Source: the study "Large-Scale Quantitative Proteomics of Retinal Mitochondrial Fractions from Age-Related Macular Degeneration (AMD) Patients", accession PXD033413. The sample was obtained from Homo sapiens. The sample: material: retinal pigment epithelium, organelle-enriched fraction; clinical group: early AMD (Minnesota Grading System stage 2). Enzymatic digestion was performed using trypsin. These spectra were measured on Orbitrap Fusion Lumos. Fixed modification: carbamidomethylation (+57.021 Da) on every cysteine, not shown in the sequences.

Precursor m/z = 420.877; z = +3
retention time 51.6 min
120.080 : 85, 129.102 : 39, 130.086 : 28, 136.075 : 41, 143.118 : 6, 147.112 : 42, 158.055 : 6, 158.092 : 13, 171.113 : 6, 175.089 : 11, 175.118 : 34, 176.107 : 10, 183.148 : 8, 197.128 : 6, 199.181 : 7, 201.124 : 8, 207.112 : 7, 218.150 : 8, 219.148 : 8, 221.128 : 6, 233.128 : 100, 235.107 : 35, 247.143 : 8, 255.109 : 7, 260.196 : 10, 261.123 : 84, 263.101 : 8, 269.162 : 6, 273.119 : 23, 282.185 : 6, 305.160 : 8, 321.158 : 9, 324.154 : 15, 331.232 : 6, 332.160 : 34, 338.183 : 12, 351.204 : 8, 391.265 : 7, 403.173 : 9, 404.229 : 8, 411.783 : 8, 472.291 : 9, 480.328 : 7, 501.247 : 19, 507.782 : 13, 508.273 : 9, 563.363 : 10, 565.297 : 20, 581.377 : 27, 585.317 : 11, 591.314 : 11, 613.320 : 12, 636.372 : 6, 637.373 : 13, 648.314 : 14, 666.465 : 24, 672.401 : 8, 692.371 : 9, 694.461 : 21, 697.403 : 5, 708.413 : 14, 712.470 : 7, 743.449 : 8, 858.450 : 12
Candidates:
1. MDRPIFYYR, 99%
Formula: C59H85N15O14S; Calculated monoisotopic mass: 1259.6121 Da; Share of listed intensity explained: 28%; Backbone bonds with an ion: 7 of 8; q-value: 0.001; From protein: N-acetylgalactosamine-6-sulfatase (GALNS, P34059); Residues: 378-386; Organism: Homo sapiens; Residues whose order the peaks leave open: P4-I5
Peaks accounted for:
F immonium 120.080
Y immonium 136.075
y1-NH3+ 158.092
y1+ 175.118
y2-NH3+ 321.158
y2+ 338.183
b3+ 403.173
y3+ 501.247
y7++ 507.782
y8++ 565.297
a5+ 585.317
b5+ 613.320
y4+ 648.314
y6+ 858.450